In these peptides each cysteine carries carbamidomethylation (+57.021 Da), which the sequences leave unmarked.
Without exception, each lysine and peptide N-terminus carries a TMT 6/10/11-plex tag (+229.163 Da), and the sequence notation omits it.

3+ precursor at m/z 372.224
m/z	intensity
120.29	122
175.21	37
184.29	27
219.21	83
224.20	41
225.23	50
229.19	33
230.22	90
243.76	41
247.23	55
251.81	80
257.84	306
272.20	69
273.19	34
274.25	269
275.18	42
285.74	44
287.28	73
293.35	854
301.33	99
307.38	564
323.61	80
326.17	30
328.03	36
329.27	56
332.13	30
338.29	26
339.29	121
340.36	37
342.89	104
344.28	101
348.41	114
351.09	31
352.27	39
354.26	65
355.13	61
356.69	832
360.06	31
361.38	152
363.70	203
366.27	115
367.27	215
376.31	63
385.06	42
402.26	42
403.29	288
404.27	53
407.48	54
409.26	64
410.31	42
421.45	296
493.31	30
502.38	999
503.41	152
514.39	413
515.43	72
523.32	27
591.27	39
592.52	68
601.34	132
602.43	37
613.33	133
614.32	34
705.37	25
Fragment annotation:
ion	m/z
y1 +R	175.21
y2 +V	274.25
y3 +E	403.29
y4 +V	502.38
y4²⁺	251.81
y5 +V	601.34
y5²⁺	301.33
b1 +H	367.27
b2 +F	514.39
b2²⁺	257.84
b3 +V	613.33
b3²⁺	307.38
b4²⁺ +V	356.69
b5²⁺ +E	421.45
a1	339.29
y3 M+1	404.27
y4 M+1	503.41
b2 M+1	515.43
y5 M+1	602.43
b3 M+1	614.32
Call: HFVVEVR
Reliability: confident
Next best: none found
PTMs: only the fixed ones; Chemical formula: C49[13C]4H84N13[15N]O12; Calculated mass: 1113.6498 Da; Intensity explained: 60%; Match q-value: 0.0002; Measured neutral mass: 1113.650 Da; Order taken from the database: none

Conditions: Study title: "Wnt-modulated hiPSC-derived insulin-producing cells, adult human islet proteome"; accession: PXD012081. The sample is from Homo sapiens. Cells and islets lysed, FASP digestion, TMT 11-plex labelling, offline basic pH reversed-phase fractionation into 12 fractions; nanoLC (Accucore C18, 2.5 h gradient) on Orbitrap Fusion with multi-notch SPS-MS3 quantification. Conditions of this sample: run type: fraction series; material: hiPSC-derived pancreatic endocrine cells and adult pancreatic islets (mixed in TMT pool); extract: basic pH reversed-phase peptide fraction. The peptides come from proteins digested with trypsin. Measured on Orbitrap Fusion (CID). The fragment scans are low resolution (about ±0.5 m/z).